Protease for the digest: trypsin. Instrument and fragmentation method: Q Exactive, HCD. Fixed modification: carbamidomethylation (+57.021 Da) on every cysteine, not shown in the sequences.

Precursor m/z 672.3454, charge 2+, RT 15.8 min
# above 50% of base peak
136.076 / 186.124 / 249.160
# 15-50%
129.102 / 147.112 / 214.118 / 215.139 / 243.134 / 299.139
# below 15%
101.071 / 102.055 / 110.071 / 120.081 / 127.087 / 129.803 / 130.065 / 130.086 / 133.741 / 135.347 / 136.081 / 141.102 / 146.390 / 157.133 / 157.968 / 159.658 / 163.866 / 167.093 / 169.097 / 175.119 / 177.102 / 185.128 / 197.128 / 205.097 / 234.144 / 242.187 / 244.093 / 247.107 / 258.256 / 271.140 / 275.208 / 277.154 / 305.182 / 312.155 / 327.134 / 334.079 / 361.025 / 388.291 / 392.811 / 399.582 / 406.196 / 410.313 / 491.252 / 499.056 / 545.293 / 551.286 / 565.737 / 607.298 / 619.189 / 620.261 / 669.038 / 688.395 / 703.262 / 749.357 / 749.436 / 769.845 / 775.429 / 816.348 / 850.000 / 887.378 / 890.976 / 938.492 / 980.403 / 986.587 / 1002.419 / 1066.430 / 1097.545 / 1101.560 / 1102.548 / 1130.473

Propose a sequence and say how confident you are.
LEYYSNGEIKK (very high, 99%)

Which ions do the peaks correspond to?
y1 +K = 147.112 | y2 +K = 275.208 | y3 +I = 388.291 | y6 +NGE = 688.395 | y7 +S = 775.429 | y8 +Y = 938.492 | y9 +Y = 1101.560 | y9++ = 551.286 | b2 +LE = 243.134 | b3 +Y = 406.196 | y1-H2O = 129.102 | y1-NH3 = 130.086 | a2 = 215.139 | imm. E = 102.055 | imm. Y = 136.076

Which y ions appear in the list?
y1, y2, y3, y6, y7, y8 and y9.